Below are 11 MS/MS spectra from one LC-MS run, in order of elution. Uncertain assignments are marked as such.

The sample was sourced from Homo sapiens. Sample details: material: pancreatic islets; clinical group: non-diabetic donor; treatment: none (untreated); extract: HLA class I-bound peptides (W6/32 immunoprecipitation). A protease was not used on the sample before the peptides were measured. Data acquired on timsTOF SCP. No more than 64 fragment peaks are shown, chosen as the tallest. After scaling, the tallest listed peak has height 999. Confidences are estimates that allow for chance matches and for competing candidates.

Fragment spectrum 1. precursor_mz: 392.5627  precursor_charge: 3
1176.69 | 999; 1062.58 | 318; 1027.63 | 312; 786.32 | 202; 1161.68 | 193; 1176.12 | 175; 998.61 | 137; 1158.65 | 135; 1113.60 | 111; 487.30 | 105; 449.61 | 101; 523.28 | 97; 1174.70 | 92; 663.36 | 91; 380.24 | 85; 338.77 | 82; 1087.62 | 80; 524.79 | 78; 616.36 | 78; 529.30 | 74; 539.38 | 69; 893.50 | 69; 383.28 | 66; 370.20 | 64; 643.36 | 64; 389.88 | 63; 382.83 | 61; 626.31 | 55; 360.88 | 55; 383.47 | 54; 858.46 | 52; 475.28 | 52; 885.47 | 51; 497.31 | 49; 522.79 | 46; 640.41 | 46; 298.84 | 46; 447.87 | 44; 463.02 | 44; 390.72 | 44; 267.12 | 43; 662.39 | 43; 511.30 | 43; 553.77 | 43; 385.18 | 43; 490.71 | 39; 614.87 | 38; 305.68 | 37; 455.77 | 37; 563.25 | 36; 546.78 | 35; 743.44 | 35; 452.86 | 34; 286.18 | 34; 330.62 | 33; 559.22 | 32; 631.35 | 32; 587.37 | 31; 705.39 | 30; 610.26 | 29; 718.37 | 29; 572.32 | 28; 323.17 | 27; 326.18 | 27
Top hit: no reliable match

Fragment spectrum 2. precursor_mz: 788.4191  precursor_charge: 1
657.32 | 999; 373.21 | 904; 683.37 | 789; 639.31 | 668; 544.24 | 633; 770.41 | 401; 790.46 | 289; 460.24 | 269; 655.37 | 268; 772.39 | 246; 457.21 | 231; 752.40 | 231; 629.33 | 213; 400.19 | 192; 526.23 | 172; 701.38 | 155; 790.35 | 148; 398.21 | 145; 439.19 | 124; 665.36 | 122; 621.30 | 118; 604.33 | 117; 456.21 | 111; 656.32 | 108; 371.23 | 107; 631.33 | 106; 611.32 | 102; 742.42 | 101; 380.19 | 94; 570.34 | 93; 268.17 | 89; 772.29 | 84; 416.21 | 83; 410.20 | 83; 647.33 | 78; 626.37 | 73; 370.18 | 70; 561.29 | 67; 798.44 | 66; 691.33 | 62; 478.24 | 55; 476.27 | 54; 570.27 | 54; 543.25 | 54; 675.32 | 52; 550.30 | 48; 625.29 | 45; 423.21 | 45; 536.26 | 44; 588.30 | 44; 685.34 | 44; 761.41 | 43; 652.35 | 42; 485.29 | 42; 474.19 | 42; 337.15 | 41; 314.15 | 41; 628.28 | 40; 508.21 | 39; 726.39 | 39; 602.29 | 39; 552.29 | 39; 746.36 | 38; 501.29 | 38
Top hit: SPQSGSIL
Estimated probability: 98%
Formula: C33H57N9O13
Explained intensity: 49%
Bond coverage: 7 of 7
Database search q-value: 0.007
Stretches of unproven order: none
Fragment annotation: internal PQSG 370.18, y4-18 371.23, b4 400.19, b5-18 439.19, b5 457.21, y5 476.27, b6-18 526.23, b6 544.24, y6 604.33, a7 629.33, b7-18 639.31, b7 657.32, y7-18 683.37, y7 701.38, parent-18 770.41

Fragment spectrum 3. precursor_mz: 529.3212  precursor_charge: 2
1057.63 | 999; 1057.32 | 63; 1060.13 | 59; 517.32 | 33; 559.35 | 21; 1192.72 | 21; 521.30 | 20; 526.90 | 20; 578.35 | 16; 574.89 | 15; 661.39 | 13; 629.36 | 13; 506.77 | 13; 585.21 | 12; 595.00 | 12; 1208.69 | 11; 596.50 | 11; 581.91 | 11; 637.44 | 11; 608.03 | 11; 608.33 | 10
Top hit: none found

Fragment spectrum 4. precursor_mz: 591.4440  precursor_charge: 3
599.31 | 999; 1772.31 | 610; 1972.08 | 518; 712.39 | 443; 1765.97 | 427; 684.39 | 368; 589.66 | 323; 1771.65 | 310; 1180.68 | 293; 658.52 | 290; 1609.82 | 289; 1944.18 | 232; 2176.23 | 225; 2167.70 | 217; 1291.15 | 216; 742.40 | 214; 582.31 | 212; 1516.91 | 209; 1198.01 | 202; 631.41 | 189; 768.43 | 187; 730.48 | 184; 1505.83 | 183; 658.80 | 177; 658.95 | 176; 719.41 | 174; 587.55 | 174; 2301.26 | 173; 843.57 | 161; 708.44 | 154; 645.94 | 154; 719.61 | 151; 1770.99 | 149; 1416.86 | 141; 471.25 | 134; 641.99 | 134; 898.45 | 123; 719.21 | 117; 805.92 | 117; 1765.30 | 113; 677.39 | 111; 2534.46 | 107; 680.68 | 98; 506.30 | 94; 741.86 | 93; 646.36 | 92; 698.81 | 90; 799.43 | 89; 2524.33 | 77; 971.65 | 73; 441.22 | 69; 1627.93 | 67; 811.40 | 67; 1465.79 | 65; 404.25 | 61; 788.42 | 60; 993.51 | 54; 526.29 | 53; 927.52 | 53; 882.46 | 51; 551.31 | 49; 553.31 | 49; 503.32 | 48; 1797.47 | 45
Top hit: no confident match

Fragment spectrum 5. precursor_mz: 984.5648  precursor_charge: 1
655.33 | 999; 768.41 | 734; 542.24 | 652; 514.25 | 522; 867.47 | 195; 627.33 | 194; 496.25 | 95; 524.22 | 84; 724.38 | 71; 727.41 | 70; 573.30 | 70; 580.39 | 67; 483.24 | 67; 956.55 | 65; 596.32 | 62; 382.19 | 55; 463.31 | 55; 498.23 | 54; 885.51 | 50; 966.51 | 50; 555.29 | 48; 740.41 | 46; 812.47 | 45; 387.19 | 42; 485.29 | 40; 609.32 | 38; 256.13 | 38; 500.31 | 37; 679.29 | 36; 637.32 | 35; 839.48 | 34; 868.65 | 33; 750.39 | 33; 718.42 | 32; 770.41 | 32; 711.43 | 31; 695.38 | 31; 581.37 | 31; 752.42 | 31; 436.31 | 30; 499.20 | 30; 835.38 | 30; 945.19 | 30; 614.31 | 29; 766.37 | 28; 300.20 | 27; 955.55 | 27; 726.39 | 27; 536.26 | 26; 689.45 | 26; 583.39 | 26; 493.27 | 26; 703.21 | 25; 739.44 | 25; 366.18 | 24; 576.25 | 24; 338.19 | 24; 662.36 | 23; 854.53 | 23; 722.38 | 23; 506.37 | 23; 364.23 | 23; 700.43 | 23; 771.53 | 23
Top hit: TATMHILVV
Estimated probability: 98%
Formula: C44H77N11O12S
Explained intensity: 68%
Bond coverage: 7 of 8
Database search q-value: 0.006
Stretches of unproven order: T1-A2
Fragment annotation: internal HIL 364.23, internal MHI 382.19, internal HILV 463.31, internal TMHI 483.24, a5 514.25, b5-18 524.22, b5 542.24, y5 580.39, a6 627.33, b6-18 637.32, b6 655.33, y6 711.43, b7 768.41, y7 812.47, a8 839.48, b8 867.47

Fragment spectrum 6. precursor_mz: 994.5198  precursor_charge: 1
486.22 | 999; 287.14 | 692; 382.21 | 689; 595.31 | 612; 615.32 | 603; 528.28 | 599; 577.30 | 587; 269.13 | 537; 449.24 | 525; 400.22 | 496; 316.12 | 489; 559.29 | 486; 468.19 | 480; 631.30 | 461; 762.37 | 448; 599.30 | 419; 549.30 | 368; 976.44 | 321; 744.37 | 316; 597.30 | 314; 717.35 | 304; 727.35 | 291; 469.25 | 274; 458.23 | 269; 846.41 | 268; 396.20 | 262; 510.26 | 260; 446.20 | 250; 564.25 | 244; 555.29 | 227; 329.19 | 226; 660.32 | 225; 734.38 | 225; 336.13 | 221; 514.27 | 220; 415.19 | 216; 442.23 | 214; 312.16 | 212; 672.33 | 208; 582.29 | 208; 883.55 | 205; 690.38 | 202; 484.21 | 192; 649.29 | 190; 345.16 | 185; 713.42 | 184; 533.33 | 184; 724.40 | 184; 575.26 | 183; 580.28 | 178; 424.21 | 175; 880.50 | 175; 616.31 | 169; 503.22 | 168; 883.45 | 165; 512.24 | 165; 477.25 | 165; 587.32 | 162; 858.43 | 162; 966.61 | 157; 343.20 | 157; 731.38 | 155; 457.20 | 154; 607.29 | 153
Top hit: GQTIQSFTL
Estimated probability: 95%
Formula: C44H71N11O15
Explained intensity: 38%
Bond coverage: 5 of 8
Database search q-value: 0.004
Stretches of unproven order: G1-T3, T8-L9
Fragment annotation: b3 287.14, internal IQS 329.19, internal QTI 343.20, b4-18 382.21, b4 400.22, y4-18 449.24, b5-18 510.26, b5 528.28, y5-18 577.30, a6 587.32, y5 595.31, b6-18 597.30, b6 615.32, y6-18 690.38, a7 734.38, b7-18 744.37, b7 762.37, b8-17 846.41

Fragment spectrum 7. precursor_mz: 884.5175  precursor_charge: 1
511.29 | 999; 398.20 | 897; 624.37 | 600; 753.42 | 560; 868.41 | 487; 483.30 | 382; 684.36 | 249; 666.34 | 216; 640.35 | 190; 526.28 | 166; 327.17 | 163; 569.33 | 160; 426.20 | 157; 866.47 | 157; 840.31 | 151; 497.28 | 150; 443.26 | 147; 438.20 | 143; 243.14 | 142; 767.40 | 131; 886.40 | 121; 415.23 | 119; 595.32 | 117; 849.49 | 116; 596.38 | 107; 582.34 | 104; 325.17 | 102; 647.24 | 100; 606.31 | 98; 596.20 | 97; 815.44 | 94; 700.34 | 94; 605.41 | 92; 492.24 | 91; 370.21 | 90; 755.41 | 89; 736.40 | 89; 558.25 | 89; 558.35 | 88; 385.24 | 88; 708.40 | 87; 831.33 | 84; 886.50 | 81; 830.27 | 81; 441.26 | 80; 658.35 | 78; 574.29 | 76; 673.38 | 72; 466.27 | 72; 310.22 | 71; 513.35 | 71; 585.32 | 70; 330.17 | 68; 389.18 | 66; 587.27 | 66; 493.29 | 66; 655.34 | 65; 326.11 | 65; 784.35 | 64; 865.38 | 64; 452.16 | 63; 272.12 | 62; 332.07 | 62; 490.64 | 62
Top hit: SPAAAILEL
Estimated probability: 90%
Formula: C40H69N9O13
Explained intensity: 41%
Bond coverage: 5 of 8
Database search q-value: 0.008
Stretches of unproven order: S1-A4
Fragment annotation: y2-18 243.14, b4 327.17, a5 370.21, b5 398.20, a6 483.30, b6-18 493.29, b6 511.29, y5 558.35, a7 596.38, b7 624.37, b8 753.42

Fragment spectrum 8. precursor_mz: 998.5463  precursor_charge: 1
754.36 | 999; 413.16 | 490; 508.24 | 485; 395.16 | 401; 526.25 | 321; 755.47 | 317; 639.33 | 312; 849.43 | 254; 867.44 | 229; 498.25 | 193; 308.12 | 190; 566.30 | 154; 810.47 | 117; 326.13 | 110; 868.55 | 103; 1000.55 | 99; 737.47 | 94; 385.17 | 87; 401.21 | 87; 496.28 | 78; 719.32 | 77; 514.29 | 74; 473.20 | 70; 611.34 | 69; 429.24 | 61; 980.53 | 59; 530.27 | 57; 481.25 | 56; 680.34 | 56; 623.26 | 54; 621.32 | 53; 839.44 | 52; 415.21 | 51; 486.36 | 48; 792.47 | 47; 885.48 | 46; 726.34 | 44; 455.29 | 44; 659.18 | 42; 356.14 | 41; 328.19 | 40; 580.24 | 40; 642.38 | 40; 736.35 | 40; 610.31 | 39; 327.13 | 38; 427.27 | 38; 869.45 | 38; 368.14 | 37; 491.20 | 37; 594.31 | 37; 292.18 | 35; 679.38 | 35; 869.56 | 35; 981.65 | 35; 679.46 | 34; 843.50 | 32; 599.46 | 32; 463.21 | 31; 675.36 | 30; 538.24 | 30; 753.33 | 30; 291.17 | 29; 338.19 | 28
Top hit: GMHSILDII
Estimated probability: 98%
Formula: C44H75N11O13S
Explained intensity: 64%
Bond coverage: 7 of 8
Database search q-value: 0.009
Stretches of unproven order: G1-M2
Fragment annotation: b3 326.13, internal HSI 338.19, internal MHS 356.14, a4 385.17, b4-18 395.16, b4 413.16, internal SILD 429.24, y4-18 455.29, a5 498.25, b5-18 508.24, b5 526.25, a6 611.34, b6-18 621.32, b6 639.33, b7-18 736.35, b7 754.36, y7-18 792.47, y7 810.47, a8 839.44, b8-18 849.43, b8 867.44, parent-18 980.53

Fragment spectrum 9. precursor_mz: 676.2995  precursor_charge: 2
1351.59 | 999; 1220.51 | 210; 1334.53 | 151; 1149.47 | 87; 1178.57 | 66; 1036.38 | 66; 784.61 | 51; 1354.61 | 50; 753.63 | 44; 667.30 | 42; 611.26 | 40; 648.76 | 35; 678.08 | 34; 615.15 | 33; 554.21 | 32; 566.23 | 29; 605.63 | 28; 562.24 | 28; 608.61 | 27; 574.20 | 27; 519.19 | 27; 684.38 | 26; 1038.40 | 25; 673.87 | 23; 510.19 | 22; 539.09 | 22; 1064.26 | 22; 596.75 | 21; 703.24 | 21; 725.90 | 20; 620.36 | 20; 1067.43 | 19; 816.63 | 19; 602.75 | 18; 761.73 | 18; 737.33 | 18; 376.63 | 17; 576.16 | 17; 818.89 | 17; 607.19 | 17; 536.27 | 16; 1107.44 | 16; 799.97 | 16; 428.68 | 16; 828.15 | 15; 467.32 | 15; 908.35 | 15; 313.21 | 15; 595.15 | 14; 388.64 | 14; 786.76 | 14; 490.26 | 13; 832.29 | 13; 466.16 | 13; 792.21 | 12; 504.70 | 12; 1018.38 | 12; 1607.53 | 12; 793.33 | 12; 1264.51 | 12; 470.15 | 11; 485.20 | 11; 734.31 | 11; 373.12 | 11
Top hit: no confident match

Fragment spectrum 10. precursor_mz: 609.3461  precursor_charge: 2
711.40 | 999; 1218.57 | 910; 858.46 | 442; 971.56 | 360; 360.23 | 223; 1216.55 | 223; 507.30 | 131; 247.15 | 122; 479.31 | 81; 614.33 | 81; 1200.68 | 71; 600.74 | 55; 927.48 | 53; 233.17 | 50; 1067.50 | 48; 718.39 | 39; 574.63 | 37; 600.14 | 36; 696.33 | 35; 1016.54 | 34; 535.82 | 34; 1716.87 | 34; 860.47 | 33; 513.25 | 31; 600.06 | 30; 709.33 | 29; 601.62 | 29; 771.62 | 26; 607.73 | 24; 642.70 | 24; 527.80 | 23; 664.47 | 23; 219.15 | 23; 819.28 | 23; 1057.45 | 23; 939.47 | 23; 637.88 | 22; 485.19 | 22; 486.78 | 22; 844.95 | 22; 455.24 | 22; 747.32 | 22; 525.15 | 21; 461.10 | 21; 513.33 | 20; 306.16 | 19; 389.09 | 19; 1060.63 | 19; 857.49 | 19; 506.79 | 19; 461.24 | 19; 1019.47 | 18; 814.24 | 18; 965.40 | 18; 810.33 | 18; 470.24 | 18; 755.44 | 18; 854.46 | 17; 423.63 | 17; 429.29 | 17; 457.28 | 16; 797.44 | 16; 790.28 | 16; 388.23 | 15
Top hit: FVIFPPRWGV
Estimated probability: 95%
Formula: C63H88N14O11
Explained intensity: 51%
Bond coverage: 6 of 9
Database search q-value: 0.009
Stretches of unproven order: P6-R7, W8-V10
Fragment annotation: a2 219.15, b2 247.15, b3 360.23, internal VIFP 457.28, a4 479.31, b4 507.30, y9(2+) 535.82, y5 614.33, y6 711.40, b7 857.49, y7 858.46, y8 971.56

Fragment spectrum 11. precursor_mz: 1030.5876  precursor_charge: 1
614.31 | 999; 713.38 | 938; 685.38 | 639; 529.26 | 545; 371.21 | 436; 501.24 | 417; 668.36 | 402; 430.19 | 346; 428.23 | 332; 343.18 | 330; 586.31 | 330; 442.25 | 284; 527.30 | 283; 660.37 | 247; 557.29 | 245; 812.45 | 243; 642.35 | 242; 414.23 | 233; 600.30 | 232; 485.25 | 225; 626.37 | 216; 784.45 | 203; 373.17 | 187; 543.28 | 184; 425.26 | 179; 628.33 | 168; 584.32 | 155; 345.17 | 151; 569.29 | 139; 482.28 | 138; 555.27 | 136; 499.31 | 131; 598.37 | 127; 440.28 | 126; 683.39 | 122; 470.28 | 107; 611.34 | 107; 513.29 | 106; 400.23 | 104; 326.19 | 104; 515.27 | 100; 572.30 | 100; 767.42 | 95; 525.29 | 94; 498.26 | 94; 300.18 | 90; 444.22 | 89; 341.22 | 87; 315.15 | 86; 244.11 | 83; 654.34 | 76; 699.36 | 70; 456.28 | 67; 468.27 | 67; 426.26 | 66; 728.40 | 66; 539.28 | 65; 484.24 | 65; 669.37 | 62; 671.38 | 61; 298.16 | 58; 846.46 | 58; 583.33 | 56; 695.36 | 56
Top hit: ALWWGVVTV
Estimated probability: 95%
Formula: C52H75N11O11
Explained intensity: 49%
Bond coverage: 6 of 8
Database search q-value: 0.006
Stretches of unproven order: A1-L2, T8-V9
Fragment annotation: internal WGV 343.18, b3 371.21, internal WWG 430.19, internal WGVV 442.25, y5-18 456.28, internal WWGV 529.26, b4-18 539.28, internal LWWG 543.28, b4 557.29, a5 586.31, b5 614.31, y6 660.37, a6 685.38, b6-18 695.36, b6 713.38, a7 784.45, b7 812.45, y7 846.46